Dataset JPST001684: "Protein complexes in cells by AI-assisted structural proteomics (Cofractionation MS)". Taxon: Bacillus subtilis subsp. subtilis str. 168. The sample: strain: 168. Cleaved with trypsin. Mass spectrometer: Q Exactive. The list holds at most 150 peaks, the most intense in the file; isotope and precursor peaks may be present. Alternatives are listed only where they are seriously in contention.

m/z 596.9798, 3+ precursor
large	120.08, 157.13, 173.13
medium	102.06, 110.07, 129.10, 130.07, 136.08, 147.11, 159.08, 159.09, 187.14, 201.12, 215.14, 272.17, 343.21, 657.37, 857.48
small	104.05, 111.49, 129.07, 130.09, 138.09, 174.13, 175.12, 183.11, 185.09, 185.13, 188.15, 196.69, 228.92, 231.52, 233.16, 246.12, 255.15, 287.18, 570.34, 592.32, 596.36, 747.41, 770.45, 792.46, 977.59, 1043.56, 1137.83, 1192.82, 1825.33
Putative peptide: SITTGAAGSWSLSNLAPR (0.99)
Chemical formula: C77H125N23O26
Calculated mass: 1787.9166 Da
Precursor mass error: +0.5 ppm
Intensity explained: 37%
Cleavages seen: 9 of 17
From protein: Uncharacterized oxidoreductase YkwC (ykwC, O34948)
Protein's organism: Bacillus subtilis
Residues whose order the peaks leave open: S1-I2, T3-S9, N14-L15
Peak labels: 175.12 y1, 272.17 y2, 343.21 y3, 570.34 y5, 657.37 y6, 770.45 y7, 857.48 y8, 1043.56 y9, 201.12 b2, 255.15 y2-NH3, 183.11 b2-H2O, 173.13 a2, 159.09 immonium W, 174.13 a2 M+1